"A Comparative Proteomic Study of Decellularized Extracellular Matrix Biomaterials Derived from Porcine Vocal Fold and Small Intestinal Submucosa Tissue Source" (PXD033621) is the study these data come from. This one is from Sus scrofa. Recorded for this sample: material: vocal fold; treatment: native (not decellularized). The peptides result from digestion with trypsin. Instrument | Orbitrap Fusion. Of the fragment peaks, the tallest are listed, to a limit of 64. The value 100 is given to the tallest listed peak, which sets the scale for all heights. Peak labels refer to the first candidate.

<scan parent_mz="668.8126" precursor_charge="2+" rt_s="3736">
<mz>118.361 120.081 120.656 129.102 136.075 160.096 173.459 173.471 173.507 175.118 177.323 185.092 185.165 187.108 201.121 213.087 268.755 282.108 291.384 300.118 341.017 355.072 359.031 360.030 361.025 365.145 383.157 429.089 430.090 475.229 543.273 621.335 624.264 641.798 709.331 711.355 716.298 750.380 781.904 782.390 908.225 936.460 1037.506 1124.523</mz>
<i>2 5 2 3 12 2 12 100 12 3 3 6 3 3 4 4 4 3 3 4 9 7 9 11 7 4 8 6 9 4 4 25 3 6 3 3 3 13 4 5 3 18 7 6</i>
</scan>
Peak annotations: 136.075 -> Imm-Y, 175.118 -> y1, 185.092 -> a2, 213.087 -> b2, 282.108 -> b3-H2O, 300.118 -> b3, 383.157 -> b4-H2O, 621.335 -> y5, 716.298 -> b6, 750.380 -> y6, 936.460 -> y7, 1037.506 -> y8, 1124.523 -> y9
Best match: DPSTWEPVSYR
Est. probability: 99%
Chemical formula: C60H85N15O20
Monoisotopic mass: 1335.6095 Da
Error: +0.8 ppm
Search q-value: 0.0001
Stretches of unproven order: D1-P2, P7-Y10